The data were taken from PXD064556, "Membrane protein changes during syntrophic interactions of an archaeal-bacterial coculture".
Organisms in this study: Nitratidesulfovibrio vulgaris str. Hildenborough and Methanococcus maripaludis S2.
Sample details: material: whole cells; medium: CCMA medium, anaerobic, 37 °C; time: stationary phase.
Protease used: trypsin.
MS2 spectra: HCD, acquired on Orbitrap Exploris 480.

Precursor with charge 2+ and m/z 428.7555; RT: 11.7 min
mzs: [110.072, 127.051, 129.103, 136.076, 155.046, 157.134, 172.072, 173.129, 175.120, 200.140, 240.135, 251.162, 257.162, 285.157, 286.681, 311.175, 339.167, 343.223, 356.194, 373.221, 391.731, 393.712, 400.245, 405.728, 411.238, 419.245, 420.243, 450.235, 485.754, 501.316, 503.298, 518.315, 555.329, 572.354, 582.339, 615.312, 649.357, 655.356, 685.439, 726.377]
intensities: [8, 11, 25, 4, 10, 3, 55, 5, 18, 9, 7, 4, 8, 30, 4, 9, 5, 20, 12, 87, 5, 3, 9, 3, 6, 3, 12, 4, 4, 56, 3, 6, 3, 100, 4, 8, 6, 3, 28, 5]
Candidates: {"GNLAKPTR": "very strong"}
Modified residues: none; Elemental formula: C36H65N13O11; Calculated monoisotopic mass: 855.4926 Da; Matched intensity: 79%; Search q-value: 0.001; Protein match: Chaperonin GroEL (groEL, Q72AL6); Organism: Nitratidesulfovibrio vulgaris; Neutral mass: 855.496 Da; Order not shown by the fragments: P6-T7
Labelled peaks:
155.046 → b2-NH3
172.072 → b2
175.120 → y1
200.140 → int. AK
251.162 → y4^2
257.162 → a3
285.157 → b3
286.681 → y5^2
339.167 → b4-NH3
343.223 → y6^2
356.194 → b4
373.221 → y3
391.731 → y7-NH3^2
400.245 → y7^2
420.243 → precursor-NH3^2
501.316 → y4
555.329 → y5-NH3
572.354 → y5
685.439 → y6